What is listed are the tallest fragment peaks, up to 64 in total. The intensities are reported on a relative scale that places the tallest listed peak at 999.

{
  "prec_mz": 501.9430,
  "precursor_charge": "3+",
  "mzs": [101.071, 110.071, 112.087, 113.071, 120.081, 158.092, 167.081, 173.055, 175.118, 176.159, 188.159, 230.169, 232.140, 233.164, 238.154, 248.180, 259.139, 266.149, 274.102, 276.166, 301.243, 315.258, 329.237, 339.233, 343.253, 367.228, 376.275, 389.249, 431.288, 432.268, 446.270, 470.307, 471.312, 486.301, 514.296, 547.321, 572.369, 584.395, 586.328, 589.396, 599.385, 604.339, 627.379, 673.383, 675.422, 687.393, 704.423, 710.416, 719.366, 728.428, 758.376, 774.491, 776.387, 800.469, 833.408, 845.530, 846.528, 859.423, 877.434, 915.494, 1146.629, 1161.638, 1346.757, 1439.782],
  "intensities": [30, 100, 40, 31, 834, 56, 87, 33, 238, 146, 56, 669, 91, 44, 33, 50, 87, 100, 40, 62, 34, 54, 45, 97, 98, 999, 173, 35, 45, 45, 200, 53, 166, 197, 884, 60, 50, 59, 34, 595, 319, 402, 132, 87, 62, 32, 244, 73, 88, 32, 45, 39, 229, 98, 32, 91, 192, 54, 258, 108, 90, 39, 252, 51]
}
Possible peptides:
1. (tmt)-HFITGDGTGITR (0.99)
PTMs: a TMT 6/10/11-plex tag on the N-terminus
Monoisotopic mass: 1502.8044 Da
Mass error: +1.8 ppm
Order taken from the database: none
Fragment assignments: {"imm(H)": 110.071, "imm(R-NH3)": 112.087, "imm(F)": 120.081, "y1-NH3": 158.092, "int. GD": 173.055, "y1": 175.118, "whole tag": 230.169, "y2-NH3": 259.139, "int. TGD": 274.102, "y2": 276.166, "a1": 339.233, "b1": 367.228, "y3": 389.249, "y4": 446.270, "a2": 486.301, "b2": 514.296, "y5": 547.321, "y6-H2O": 586.328, "a3": 599.385, "y6": 604.339, "b3": 627.379, "b4-H2O": 710.416, "y7": 719.366, "b4": 728.428, "y8-H2O": 758.376, "y8": 776.387, "y9-H2O": 859.423, "y9": 877.434}

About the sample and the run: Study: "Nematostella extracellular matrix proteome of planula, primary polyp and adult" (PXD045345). Species of origin: Nematostella vectensis. Sample conditions: material: decellularized mesoglea (extracellular matrix). Protein digestion was performed with trypsin. Run on Q Exactive.